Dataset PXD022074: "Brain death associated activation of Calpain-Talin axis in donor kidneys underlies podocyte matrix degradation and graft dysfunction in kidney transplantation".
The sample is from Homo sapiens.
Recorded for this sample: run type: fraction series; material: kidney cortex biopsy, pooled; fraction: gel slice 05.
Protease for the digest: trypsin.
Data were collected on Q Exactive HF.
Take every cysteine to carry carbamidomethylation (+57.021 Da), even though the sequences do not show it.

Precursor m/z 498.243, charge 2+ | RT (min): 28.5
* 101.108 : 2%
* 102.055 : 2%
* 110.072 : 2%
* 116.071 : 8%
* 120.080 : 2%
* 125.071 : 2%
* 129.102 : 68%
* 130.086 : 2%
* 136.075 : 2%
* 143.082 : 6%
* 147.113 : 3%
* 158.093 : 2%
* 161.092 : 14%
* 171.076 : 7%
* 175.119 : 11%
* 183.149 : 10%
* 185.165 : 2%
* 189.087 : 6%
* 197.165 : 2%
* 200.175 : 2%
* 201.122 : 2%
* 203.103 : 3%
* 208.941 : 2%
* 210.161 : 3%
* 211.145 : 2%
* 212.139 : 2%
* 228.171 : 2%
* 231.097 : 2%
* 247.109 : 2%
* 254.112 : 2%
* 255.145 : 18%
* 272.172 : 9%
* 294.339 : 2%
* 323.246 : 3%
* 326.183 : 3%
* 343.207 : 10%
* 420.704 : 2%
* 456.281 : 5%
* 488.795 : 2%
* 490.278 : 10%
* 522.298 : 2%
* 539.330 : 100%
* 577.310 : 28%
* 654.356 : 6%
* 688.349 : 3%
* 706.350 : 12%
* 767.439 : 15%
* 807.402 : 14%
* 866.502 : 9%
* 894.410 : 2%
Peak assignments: y1 +R at 175.12 | y2 +P at 272.17 | y3 +A at 343.21 | y4 +F at 490.28 | y5 +S at 577.31 | y6 +E at 706.35 | y7 +T at 807.40 | b2 +TS at 189.09 | y1-NH3 at 158.09 | y2-NH3 at 255.15 | y3-NH3 at 326.18 | b2-H2O at 171.08 | a2 at 161.09 | imm. E at 102.06 | imm. F at 120.08
Top candidate: TSTESFAPR
Posterior probability: 99%
Not ruled out: nothing close
Modifications: none; Formula: C42H66N12O16; Theoretical neutral mass: 994.4720 Da; Backbone bonds with an ion: 7 of 8; Residues the ladder does not order: T1-S2
Looks chimeric with: KVIDPVAPR (2+), giving b2 at 228.17 | b4 at 456.28 | y5 at 539.33 | y6 at 654.36 | y7 at 767.44